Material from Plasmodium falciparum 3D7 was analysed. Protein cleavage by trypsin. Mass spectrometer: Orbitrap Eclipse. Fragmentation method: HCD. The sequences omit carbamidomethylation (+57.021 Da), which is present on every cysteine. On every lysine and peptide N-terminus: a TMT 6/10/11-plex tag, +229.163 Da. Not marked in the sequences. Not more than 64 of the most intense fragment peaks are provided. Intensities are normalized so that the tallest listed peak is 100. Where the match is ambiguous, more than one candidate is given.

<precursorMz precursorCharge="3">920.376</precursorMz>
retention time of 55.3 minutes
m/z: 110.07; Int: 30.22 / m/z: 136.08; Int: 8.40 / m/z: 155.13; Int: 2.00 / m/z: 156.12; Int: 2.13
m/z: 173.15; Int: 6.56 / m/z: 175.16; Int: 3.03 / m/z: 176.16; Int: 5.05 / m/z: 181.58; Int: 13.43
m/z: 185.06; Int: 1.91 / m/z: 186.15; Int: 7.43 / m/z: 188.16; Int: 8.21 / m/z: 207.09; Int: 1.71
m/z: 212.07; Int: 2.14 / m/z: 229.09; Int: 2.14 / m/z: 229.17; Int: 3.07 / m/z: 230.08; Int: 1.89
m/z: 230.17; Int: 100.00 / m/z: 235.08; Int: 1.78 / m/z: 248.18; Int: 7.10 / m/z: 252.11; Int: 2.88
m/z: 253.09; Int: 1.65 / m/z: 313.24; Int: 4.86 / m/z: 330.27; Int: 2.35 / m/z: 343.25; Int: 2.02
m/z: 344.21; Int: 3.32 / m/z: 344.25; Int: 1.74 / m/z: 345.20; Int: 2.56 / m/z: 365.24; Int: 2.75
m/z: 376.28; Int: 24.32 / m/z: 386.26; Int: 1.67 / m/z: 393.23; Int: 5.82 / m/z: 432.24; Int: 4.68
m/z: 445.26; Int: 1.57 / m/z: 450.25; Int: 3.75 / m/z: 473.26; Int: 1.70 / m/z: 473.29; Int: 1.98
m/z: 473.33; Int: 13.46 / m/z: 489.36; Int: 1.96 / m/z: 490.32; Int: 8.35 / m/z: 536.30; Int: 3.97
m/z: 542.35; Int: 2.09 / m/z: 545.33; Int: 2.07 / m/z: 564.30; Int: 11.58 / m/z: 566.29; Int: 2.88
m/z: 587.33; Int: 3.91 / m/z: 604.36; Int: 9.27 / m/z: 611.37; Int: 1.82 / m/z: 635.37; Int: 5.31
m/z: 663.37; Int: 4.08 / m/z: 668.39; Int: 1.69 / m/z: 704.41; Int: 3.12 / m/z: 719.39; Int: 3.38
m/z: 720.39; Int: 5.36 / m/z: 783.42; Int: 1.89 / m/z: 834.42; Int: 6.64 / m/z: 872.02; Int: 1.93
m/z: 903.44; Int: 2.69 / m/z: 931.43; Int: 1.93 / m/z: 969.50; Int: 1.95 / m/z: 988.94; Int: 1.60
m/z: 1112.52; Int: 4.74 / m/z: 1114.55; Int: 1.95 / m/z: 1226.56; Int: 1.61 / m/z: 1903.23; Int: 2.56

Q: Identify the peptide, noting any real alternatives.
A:
* YGNVGNYDNNS(ph)NHS(ph)DDNNK, probability 98%

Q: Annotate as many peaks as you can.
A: 110.07 Imm-H | 136.08 Imm-Y | 230.17 intact tag | 365.24 a1 | 376.28 y1 | 393.23 b1 | 432.24 b2-H2O | 450.25 b2 | 473.29 y2-NH3 | 490.32 y2 | 536.30 a3 | 564.30 b3 | 604.36 y3 | 635.37 a4 | 663.37 b4 | 719.39 y4 | 720.39 b5 | 834.42 b6 | 903.44 y6-H3PO4 | 1112.52 b8 | 1226.56 b9

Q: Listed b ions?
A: b1, b2, b3, b4, b5, b6, b8 and b9.

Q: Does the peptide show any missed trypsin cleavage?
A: It has none.

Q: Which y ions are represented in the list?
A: y1, y2, y3 and y4.